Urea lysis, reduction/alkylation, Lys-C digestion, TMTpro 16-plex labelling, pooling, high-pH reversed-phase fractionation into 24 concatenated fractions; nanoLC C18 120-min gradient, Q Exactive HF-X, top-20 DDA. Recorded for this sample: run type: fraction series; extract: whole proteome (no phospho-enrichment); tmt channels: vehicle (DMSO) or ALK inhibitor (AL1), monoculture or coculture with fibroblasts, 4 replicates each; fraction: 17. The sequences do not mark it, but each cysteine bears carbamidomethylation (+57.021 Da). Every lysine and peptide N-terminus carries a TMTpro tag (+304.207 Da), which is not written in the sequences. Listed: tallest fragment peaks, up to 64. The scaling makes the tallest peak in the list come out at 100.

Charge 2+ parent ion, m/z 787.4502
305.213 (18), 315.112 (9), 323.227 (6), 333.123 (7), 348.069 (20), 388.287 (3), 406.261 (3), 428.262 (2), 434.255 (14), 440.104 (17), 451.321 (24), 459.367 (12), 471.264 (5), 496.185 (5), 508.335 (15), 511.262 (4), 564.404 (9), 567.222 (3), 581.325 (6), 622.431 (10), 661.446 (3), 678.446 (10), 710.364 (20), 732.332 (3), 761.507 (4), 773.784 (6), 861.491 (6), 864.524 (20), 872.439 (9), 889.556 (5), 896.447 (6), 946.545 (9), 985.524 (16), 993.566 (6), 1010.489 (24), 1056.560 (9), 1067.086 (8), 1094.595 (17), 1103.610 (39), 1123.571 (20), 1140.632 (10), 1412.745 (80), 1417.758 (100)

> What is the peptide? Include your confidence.
EFEWNLK [0.99]

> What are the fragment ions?
1010.489 b5; 451.321 y1; 1123.571 b6; 864.524 y4; 710.364 b3; 305.213 cleaved tag; 434.255 b1; 678.446 y3; 1140.632 y6; 564.404 y2; 896.447 b4; 993.566 y5; 581.325 b2; 406.261 a1